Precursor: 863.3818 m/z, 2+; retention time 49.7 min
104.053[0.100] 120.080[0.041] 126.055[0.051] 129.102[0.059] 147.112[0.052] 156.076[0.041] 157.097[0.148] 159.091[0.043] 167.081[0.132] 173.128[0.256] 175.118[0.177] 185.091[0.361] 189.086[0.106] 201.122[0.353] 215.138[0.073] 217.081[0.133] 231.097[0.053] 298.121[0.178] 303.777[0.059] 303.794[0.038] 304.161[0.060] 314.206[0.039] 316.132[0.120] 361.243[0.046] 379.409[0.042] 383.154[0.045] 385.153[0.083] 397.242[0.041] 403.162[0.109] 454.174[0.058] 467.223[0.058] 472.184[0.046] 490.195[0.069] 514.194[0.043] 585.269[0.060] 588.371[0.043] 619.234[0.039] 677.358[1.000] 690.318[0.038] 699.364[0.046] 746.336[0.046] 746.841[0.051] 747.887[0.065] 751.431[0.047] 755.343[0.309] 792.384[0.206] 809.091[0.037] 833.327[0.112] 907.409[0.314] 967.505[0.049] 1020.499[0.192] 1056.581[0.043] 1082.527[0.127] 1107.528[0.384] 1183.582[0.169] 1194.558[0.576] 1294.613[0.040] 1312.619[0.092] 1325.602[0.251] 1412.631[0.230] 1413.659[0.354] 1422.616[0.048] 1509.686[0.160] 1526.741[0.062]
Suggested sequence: SEPSMSSIDDPLYER [confident]
Modifications: none | Elemental formula: C72H112N18O29S | Calculated mass: 1724.7563 Da | Explained intensity: 74% | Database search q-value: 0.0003 | Measured neutral mass: 1724.749 Da | Residues whose order the peaks leave open: S1-E2, P11-L12
Marked peaks:
- 104.053: immonium M
- 157.097: PS-CO internal
- 167.081: PS-H2O internal
- 173.128: SI-CO internal
- 175.118: y1
- 185.091: PS internal
- 189.086: a2
- 201.122: SI internal
- 217.081: b2
- 298.121: PSM-H2O internal
- 304.161: y2
- 316.132: PSM internal
- 383.154: b4-H2O
- 403.162: PSMS internal
- 467.223: y3
- 490.195: PSMSS internal
- 514.194: b5-H2O
- 619.234: b6
- 677.358: y5
- 746.336: y13-H2O++
- 746.841: y13-NH3++
- 755.343: y13++
- 792.384: y6
- 907.409: y7
- 1020.499: y8
- 1107.528: y9
- 1194.558: y10
- 1325.602: y11
- 1412.631: y12
- 1422.616: b13
- 1509.686: y13

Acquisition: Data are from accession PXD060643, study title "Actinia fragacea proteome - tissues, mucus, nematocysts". Organism: Actinia fragacea. Peptides were generated by digestion with trypsin. How were the spectra acquired? On Q Exactive HF, using HCD.